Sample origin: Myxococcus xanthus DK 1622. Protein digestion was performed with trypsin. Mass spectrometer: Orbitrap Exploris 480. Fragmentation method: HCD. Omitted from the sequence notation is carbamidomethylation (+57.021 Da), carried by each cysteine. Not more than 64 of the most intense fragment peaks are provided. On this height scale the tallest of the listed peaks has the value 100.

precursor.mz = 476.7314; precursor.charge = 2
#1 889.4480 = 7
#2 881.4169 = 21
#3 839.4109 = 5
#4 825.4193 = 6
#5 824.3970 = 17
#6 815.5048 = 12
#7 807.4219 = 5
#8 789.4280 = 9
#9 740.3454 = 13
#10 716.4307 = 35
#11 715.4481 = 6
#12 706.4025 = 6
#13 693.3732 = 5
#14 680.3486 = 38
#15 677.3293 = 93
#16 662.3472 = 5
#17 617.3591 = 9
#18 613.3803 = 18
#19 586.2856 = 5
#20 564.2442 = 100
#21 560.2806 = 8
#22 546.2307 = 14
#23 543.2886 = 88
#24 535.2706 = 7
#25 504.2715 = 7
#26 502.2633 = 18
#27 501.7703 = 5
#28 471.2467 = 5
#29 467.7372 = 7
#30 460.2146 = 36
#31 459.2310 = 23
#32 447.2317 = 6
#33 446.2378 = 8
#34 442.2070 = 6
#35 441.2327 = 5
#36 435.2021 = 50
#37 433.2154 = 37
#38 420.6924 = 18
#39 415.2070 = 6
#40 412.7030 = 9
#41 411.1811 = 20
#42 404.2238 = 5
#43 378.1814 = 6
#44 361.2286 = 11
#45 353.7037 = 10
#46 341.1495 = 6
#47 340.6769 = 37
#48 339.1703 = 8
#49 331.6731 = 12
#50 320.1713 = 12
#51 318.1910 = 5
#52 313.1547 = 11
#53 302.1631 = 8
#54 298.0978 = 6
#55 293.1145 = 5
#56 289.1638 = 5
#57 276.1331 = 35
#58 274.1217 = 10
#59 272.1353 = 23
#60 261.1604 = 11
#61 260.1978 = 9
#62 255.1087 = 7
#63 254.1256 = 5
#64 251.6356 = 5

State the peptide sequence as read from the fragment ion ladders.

Precursor m/z 476.7314, charge 2+, neutral mass 951.448 Da.

y series, C-terminal residue first, counted from water plus a proton (19.018):
y ion 378.1814: +359.1636 = an open gap
y ion 435.2021: +57.0207 = G
y ion 564.2442: +129.0421 = E
y ion 677.3293: +113.0851 = L/I
y ion 824.3970: +147.0677 = F
y ion 881.4169: +57.0199 = G
Difference between MH+ and the last y ion: 71.04 = A

The steps fix AGFLEG<gap 359.1636>, where a mass stands for residues that they leave open. L is written for L/I.

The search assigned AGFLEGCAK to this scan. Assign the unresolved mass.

- C(+57.02)AK: calculated 359.163, observed 359.1636
Total: 951.448 Da calculated, 951.448 Da from the precursor.

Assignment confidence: 99%
Assigned peaks: y5 564.24; y6 677.33; y4 435.20; b3 276.13; y8 881.42; y7 824.40; y5-H2O 546.23; y7++ 412.70; y6++ 339.17; y3 378.18